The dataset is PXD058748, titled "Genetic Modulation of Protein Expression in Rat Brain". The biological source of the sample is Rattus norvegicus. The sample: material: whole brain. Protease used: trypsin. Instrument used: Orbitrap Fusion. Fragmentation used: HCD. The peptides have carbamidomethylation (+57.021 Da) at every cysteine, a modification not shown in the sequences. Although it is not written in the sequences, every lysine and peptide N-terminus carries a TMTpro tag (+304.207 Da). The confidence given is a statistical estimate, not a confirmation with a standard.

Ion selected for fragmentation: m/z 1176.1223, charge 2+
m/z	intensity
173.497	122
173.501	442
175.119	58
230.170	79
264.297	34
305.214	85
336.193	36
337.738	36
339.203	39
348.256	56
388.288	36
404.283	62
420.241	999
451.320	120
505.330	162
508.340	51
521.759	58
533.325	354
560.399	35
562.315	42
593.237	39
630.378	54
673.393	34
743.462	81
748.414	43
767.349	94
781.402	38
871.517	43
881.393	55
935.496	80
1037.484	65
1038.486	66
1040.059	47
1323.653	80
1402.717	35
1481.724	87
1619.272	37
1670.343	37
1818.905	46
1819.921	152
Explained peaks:
y1 +R 175.119
y6 767.349
y7 +N 881.393
y9 +GV 1037.484
y17 1818.905
b1 +D 420.241
b2 +I 533.325
b3 +P 630.378
b4 +L 743.462
b5 +Q 871.517
a2 505.330
PLQ internal 339.203
PCTAY internal 593.237
intact tag 305.214
y9 13C 1038.486
Proposed peptides:
* DIPLQSAATLGVNPCTAYR [near certain]
Monoisotopic mass: 2350.2276 Da
Explained intensity: 54%
Bond coverage: 9 of 18
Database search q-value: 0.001
Protein: Enoyl-[acyl-carrier-protein] reductase, mitochondrial (Mecr, Q9Z311)
Residues: 155-173
Protein's organism: Rattus norvegicus